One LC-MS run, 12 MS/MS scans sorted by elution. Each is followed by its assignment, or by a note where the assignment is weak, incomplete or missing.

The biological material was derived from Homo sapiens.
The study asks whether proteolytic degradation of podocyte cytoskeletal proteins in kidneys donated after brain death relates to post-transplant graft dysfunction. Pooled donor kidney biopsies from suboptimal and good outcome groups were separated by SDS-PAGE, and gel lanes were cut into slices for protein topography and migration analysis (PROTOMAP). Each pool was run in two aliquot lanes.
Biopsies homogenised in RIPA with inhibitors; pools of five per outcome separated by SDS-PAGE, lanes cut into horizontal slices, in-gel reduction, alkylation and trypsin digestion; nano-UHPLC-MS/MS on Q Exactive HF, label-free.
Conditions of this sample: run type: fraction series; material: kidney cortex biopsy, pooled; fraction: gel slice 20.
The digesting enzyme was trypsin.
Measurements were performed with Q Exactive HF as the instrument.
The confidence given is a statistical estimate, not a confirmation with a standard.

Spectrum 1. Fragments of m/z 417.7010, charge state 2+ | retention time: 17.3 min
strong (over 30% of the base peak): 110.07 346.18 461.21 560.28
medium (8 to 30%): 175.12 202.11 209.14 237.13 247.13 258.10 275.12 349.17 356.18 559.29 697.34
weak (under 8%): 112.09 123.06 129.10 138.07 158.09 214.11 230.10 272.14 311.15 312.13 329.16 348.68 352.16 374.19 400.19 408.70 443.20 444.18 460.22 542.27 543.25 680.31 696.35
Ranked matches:
1. HHVN[+0.9840]GNR	90%
Taxon: Homo sapiens
Measured neutral mass: 833.387 Da
Peak identities:
110.07,H immonium
560.28,y5+
461.21,y4+
346.18,y3+
275.12,b2+
349.17,y6++
697.34,y6+
209.14,internal HV-CO
356.18,b3-H2O+
175.12,y1+
237.13,internal HV
247.13,a2+
444.18,y4-NH3+
443.20,y4-H2O+
543.25,y5-NH3+
408.70,p-H2O++
352.16,internal HVN[+0.9840]
158.09,y1-NH3+
329.16,y3-NH3+
112.09,R-NH3 immonium
272.14,y2-NH3+
680.31,y6-NH3+
374.19,b3+

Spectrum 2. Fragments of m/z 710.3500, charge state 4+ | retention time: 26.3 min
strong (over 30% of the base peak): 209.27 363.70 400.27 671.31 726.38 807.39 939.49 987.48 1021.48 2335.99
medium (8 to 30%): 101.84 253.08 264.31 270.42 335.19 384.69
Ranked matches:
1. QRQEEPPPGPQ[+0.9840]RPDQSAAAAGPGDPKR	65%
2. QRQEEPPPGPQRPDQ[+0.9840]SAAAAGPGDPKR	5%
3. QRQEEPPPGPQR[+0.9840]PDQSAAAAGPGDPKR	5%
The site of the modification is ambiguous.
Measured neutral mass: 2837.371 Da
Peak identities, taking the likeliest candidate:
400.27,y3+
671.31,b5+
726.38,y7+
363.70,y7++
987.48,y20++
807.39,b14++
939.49,y10+
1021.48,b19++
335.19,y6++
384.69,b6++

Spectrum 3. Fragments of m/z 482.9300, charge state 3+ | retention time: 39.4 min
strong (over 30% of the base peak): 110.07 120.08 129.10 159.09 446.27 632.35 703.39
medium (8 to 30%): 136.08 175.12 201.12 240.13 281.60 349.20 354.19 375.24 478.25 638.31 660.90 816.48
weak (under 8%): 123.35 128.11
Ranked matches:
1. EKDEKIAWALSR via the M+1 peak	99%
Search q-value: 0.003
Taxon: Homo sapiens
Measured neutral mass: 1445.768 Da (M+1 peak)
Peak identities:
446.27,y4+
703.39,y6+
632.35,y5+
159.09,W immonium
240.13,b2-H2O+
375.24,y3+
175.12,y1+
816.48,y7+
201.12,internal LS

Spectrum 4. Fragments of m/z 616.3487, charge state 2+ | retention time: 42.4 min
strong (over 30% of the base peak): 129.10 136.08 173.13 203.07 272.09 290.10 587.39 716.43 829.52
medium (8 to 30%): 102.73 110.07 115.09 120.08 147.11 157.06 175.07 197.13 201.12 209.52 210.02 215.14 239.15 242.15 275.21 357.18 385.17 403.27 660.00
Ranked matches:
1. SDSILEAIQKK	99%
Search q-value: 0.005
Taxon: Homo sapiens
Measured neutral mass: 1230.683 Da
Peak identities:
829.52,y7+
129.10,y1-H2O+
290.10,b3+
716.43,y6+
272.09,b3-H2O+
587.39,y5+
203.07,b2+
173.13,internal SI-CO
147.11,y1+
201.12,internal SI
275.21,y2+
385.17,b4-H2O+
175.07,a2+
403.27,y3+
242.15,internal IQ

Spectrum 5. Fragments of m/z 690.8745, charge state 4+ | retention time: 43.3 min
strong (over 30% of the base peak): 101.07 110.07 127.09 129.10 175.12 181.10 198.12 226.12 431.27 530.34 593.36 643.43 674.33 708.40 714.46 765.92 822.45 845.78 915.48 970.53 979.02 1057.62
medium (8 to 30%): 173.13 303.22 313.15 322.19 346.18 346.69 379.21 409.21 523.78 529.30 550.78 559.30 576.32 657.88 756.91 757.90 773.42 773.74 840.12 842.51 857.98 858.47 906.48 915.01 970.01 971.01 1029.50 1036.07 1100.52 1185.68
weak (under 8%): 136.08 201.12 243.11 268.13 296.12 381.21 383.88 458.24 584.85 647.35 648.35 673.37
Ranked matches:
1. [+26.0157]-QASIQHIQNAIDTEKSQQALVQKR	70%
Measured neutral mass: 2759.469 Da
Peak identities:
765.92,y13++
822.45,y14++
1057.62,y9+
714.46,y6+
708.40,y12++
915.48,b8-NH3+
198.12,a2+
127.09,a1+
530.34,y4+
970.53,y17-NH3++
110.07,H immonium
175.12,y1+
431.27,y3+
643.43,y5+
593.36,y10++
101.07,Q immonium
845.78,y22+++
674.33,b6-NH3+
979.02,y17++
226.12,b2+
842.51,y7+
915.01,y16++
857.98,y15++
346.18,b6++
550.78,b10-NH3++
1029.50,b9-NH3+
173.13,internal SI-CO
906.48,y16-NH3++
559.30,b10++
313.15,b3+
409.21,b4-NH3+
970.01,y17-H2O++
303.22,y2+
529.30,y9++
756.91,y13-H2O++
657.88,y11++
379.21,internal IQH
523.78,b9++
201.12,internal SI
296.12,b3-NH3+
584.85,y10-NH3++
243.11,internal QN
458.24,b8-NH3++

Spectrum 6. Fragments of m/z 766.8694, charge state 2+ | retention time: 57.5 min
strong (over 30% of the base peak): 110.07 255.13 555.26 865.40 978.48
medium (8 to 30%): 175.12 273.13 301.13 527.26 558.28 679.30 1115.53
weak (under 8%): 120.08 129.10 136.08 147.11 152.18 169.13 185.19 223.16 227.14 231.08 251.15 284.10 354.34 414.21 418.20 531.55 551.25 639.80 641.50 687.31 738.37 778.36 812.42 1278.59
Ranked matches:
1. [+26.0157]-LDYHISVQNMMR	90%
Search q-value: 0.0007
Taxon: Homo sapiens
Measured neutral mass: 1531.724 Da
Peak identities:
865.40,y7+
978.48,y8+
110.07,H immonium
555.26,b4+
255.13,b2+
527.26,a4+
301.13,internal YH
558.28,y9++
679.30,y5+
273.13,internal YH-CO
1115.53,y9+
175.12,y1+
778.36,y6+
639.80,y10++
136.08,Y immonium
251.15,internal HI
223.16,internal HI-CO
227.14,a2+
1278.59,y10+
418.20,b3+
551.25,y4+

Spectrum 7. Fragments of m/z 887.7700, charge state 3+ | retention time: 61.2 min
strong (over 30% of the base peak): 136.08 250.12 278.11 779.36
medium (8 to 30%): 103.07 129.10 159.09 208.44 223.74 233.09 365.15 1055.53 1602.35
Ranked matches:
1. NYSWMDIITIC[+57.0215]KDKLPNYEEK via the M+1 peak	60%
Measured neutral mass: 2660.288 Da (M+1 peak)
Peak identities:
250.12,a2+
779.36,y6+
136.08,Y immonium
278.11,b2+
1055.53,y17++
159.09,W immonium
365.15,b3+
129.10,y1-H2O+

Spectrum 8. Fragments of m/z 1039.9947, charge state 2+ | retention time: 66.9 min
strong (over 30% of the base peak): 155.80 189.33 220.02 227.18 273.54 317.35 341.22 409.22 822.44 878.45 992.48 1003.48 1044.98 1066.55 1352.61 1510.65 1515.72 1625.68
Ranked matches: no peptide assigned
Measured neutral mass: 2077.975 Da

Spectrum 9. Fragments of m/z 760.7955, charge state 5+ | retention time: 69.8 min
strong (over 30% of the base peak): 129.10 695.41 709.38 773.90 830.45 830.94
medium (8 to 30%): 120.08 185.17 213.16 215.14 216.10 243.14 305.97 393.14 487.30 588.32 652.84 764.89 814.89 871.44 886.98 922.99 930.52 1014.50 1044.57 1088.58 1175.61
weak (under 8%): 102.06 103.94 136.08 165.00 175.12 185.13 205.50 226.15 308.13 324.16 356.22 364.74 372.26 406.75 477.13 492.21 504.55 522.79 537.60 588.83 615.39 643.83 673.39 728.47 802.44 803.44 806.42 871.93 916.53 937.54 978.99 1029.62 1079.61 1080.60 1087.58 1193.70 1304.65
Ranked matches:
1. IVKPN[+0.9840]GEKPDEFESGISQALLELEMNSDLKAQLR	75%
Measured neutral mass: 3798.941 Da
Peak identities:
830.45,y14++
773.90,y13++
709.38,y12++
652.84,y11++
886.98,y15++
487.30,y4+
814.89,b15++
243.14,internal LE
588.32,y10++
1044.57,y9+
1175.61,y10+
1014.50,b19++
215.14,internal LE-CO
871.44,b16++
216.10,internal SQ
120.08,F immonium
185.17,a2+
764.89,y13-H2O++
213.16,b2+
175.12,y1+
643.83,y11-H2O++
615.39,y5+
1304.65,y11+
978.99,b18++
522.79,y9++
102.06,E immonium
356.22,internal LLE
364.74,y6++
728.47,y6+
185.13,internal AL

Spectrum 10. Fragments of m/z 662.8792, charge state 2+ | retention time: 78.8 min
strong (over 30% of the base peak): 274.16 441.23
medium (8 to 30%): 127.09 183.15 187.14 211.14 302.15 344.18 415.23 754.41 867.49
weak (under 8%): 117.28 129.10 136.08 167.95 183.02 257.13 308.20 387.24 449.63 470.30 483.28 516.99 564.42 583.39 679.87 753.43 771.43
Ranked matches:
1. [+26.0157]-QFIDKLLPPID	90%
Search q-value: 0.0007
Taxon: Homo sapiens
Measured neutral mass: 1323.744 Da
Peak identities:
441.23,y4+
274.16,a2+
302.15,b2+
344.18,y3+
867.49,b7-NH3+
211.14,internal LP
754.41,b6-NH3+
183.15,internal LP-CO
127.09,a1+
415.23,b3+
470.30,internal IDKL
308.20,internal LPP
753.43,b6-H2O+
387.24,a3+

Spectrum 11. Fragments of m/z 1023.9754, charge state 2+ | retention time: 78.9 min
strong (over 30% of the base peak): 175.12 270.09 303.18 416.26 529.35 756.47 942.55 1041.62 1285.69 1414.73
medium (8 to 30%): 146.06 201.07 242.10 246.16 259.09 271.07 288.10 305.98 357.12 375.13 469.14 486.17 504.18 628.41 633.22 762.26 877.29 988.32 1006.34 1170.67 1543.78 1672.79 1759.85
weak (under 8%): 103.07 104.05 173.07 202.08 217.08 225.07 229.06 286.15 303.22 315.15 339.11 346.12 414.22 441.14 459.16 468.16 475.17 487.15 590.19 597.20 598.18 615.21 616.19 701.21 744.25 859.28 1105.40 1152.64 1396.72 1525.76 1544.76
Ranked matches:
1. [+42.0106]-MNSEEEDEVWQVIIGAR	40%
Measured neutral mass: 2045.936 Da
Peak identities:
942.55,y8+
303.18,y3+
529.35,y5+
416.26,y4+
1285.69,y11+
756.47,y7+
1041.62,y9+
270.09,b2-H2O+
1414.73,y12+
175.12,y1+
628.41,y6+
1543.78,y13+
288.10,b2+
1170.67,y10+
1006.34,b8+
146.06,a1+
375.13,b3+
633.22,b5+
357.12,b3-H2O+
486.17,b4-H2O+
504.18,b4+
877.29,b7+
271.07,b2-NH3+
762.26,b6+
1759.85,y15+
259.09,internal EE
246.16,y2+
988.32,b8-H2O+
487.15,b4-NH3+
1396.72,y12-H2O+
286.15,y3-NH3+
615.21,b5-H2O+
1525.76,y13-H2O+
1105.40,b9+
859.28,b7-H2O+
104.05,M immonium
616.19,b5-NH3+
414.22,internal VWQ
315.15,internal WQ
1152.64,y10-H2O+
475.17,internal SEEE
202.08,internal NS
217.08,internal SE
744.25,b6-H2O+
346.12,internal SEE

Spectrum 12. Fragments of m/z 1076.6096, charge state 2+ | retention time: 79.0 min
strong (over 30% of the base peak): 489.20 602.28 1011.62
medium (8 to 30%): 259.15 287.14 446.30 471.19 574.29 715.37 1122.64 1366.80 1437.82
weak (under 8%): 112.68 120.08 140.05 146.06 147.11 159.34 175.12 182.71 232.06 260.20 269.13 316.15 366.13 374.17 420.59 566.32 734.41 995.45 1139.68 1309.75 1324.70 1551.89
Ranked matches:
1. [+26.0157]-M[+15.9949]ISDLIAGGIQPLQNLSVLK	90%
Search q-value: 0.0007
Taxon: Homo sapiens
Measured neutral mass: 2151.205 Da
Peak identities:
489.20,b4+
602.28,b5+
1011.62,y9+
287.14,b2+
1366.80,y13+
259.15,a2+
574.29,a5+
471.19,b4-H2O+
715.37,b6+
446.30,y4+
146.06,a1+
374.17,b3+
269.13,b2-H2O+
316.15,internal ISD
260.20,y2+
147.11,y1+
1139.68,y10+